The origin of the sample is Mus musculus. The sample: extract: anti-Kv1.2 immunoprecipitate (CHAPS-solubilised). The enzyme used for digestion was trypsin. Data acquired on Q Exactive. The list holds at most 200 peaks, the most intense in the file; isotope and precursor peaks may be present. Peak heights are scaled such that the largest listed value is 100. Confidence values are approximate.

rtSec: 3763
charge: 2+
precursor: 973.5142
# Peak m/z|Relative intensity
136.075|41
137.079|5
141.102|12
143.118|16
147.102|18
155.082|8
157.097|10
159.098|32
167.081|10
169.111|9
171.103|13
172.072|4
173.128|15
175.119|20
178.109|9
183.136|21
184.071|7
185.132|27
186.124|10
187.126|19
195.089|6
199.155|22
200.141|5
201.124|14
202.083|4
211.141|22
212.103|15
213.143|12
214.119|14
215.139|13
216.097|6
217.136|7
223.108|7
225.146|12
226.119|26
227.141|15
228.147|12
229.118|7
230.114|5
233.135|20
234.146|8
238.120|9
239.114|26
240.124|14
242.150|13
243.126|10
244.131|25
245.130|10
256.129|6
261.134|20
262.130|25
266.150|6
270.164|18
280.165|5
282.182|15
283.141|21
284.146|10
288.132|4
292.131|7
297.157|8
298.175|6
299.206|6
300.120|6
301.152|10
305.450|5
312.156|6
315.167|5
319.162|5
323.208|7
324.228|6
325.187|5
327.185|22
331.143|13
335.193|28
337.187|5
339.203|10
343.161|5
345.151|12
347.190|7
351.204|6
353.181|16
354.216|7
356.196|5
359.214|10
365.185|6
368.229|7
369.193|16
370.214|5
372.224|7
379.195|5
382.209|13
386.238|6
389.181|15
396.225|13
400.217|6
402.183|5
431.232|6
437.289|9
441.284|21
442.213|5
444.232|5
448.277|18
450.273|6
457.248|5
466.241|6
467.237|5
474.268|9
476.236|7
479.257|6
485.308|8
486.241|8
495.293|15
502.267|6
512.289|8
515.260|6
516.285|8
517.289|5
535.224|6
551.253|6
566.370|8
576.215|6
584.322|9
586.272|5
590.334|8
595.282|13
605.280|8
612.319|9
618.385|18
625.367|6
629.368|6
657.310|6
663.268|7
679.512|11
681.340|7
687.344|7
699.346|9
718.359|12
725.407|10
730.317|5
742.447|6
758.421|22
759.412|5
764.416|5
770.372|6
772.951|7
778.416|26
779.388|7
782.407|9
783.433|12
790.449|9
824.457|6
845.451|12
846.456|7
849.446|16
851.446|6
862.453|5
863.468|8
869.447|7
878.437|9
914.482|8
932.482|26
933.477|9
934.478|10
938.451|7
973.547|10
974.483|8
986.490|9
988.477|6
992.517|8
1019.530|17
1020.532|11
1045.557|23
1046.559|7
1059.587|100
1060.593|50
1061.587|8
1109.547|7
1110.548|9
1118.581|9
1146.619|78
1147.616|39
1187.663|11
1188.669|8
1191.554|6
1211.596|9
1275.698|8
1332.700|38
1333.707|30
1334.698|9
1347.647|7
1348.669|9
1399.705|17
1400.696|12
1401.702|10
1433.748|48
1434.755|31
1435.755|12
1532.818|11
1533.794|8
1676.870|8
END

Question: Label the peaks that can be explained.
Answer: {"234.15": "y2 +SK", "335.19": "y3 +T", "448.28": "y4 +I", "618.39": "y6 +GL", "778.42": "y7 +C[Carbamidomethyl]", "849.45": "y8 +A", "1059.59": "y10 +PL", "1146.62": "y11 +S", "1332.70": "y12 +W", "1433.75": "y13 +T", "1532.82": "y14 +V", "1676.87": "y16 +GS", "396.23": "b5-H2O", "495.29": "b6-H2O", "869.45": "b9-H2O", "143.12": "a2", "214.12": "GVG internal", "226.12": "VGS-H2O internal", "244.13": "VGS internal", "280.17": "SPL-H2O internal", "282.18": "PLA internal", "298.18": "SPL internal", "301.15": "GVGS internal", "331.14": "C[Carbamidomethyl]GL internal", "402.18": "LAC[Carbamidomethyl]G internal", "442.21": "PLAC[Carbamidomethyl] internal", "612.32": "PLAC[Carbamidomethyl]GL internal", "1060.59": "y10 isotope", "1061.59": "y10 2nd isotope", "1147.62": "y11 isotope", "1333.71": "y12 isotope", "1434.76": "y13 isotope", "1435.76": "y13 2nd isotope"}

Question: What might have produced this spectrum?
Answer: IGVGSVTWSPLAC[Carbamidomethyl]GLITSK - 0.90

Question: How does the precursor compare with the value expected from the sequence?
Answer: The calculated m/z equals 973.5244; accordingly, the error equals -10.5 ppm.

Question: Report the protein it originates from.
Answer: Voltage-gated potassium channel subunit beta-3 (Kcnab3, P97382), residues 122 to 140.